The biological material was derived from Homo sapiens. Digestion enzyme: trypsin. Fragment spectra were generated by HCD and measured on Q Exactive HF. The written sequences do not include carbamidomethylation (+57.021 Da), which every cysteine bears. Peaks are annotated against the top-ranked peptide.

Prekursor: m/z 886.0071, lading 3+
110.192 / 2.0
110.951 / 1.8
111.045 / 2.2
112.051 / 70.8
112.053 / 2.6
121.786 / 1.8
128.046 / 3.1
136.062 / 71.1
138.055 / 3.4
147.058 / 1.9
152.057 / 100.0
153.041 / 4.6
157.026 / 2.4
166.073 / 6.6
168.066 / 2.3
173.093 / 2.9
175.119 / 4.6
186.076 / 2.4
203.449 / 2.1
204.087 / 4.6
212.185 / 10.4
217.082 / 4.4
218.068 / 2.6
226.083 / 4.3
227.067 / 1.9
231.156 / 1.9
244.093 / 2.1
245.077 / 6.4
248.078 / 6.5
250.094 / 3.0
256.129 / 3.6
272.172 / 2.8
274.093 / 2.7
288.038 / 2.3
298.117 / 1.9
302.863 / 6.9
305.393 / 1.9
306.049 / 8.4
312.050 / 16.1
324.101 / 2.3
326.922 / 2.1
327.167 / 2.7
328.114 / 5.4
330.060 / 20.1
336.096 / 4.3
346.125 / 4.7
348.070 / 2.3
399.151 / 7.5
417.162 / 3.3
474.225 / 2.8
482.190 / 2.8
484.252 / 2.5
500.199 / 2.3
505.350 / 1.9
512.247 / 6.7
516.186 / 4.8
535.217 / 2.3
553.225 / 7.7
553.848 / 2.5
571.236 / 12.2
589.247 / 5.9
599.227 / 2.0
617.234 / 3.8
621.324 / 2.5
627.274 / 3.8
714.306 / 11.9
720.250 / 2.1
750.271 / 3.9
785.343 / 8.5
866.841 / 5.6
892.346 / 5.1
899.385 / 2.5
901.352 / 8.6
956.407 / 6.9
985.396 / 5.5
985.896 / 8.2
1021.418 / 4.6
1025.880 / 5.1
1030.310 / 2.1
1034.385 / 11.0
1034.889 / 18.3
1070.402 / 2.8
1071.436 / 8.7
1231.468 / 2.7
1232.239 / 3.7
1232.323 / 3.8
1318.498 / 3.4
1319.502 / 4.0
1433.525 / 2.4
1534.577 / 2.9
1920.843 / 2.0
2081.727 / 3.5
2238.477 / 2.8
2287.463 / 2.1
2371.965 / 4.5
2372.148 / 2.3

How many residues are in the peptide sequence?
The peptide has 25 residues.

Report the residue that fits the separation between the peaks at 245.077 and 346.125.
Measured gap 101.048 versus residue mass 101.048: a match to threonine (T).

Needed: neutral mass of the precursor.
2654.999 Da. Working: subtract the proton mass 1.00728 from the m/z, then multiply by 3.

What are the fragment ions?
ion	m/z
y1	175.119
y4	512.247
y5	627.274
y6	714.306
y7	785.343
y8	899.385
y9	956.407
y10	1071.436
y11	1231.468
y12	1318.498
y13	1433.525
y14	1534.577
y16++	866.841
y19++	1034.385
b2	245.077
b3	346.125
b4	417.162
b6	589.247
y17-H3PO4++	901.352
y19-H3PO4++	985.396
y19-NH3++	1025.880
b2-H2O	227.067
b3-H2O	328.114
b4-H2O	399.151
b5-H2O	500.199
b6-H2O	571.236
a2	217.082
int(PAS(ph))	336.096
y19-H3PO4++ isotope	985.896
y19++ isotope	1034.889
y12 isotope	1319.502

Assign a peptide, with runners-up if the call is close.
DETATAPAS(ph)PTTDSCDGNASDSSYR
Estimated confidence: very strong

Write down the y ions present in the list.
y1, y4, y5, y6, y7, y8, y9, y10, y11, y12, y13, y14, y16 and y19.

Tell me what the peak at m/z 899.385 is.
It is y8 at m/z 899.385: the last 8 residues (NASDSSYR), charge 1+.

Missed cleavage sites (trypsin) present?
Zero missed sites.

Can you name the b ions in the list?
b2, b3, b4 and b6.